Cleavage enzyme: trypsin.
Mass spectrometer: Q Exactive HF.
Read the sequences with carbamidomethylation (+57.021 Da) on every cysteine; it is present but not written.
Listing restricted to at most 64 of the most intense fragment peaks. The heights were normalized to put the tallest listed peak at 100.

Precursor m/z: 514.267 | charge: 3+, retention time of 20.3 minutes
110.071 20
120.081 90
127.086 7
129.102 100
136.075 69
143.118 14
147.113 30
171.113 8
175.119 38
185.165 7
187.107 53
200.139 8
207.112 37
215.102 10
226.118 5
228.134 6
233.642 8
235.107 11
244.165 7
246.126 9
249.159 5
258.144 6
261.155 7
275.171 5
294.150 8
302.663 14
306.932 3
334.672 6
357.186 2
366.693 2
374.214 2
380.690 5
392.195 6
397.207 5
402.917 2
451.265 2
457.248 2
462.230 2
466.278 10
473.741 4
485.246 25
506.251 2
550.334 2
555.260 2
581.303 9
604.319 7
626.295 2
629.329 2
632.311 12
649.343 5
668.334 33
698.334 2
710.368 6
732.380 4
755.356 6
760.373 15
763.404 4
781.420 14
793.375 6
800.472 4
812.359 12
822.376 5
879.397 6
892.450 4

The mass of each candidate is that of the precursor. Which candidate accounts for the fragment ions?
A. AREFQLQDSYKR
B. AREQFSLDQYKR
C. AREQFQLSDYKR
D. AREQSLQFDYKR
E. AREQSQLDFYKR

Candidate C: AREQFQLSDYKR. The counts of b and y ions that match are 7 for A, 6 for B, 12 for C, 6 for D and 5 for E.

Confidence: 99%
Peaks accounted for: 120.081 (Imm-F) | 136.075 (Imm-Y) | 175.119 (y1+) | 233.642 (y3++) | 334.672 (y5++) | 357.186 (b3+) | 380.690 (b6++) | 457.248 (a4+) | 466.278 (y3+) | 485.246 (b4+) | 581.303 (y4+) | 604.319 (a5+) | 632.311 (b5+) | 668.334 (y5+) | 732.380 (a6+) | 760.373 (b6+) | 763.404 (y6-H2O+) | 781.420 (y6+) | 892.450 (y7-NH3+)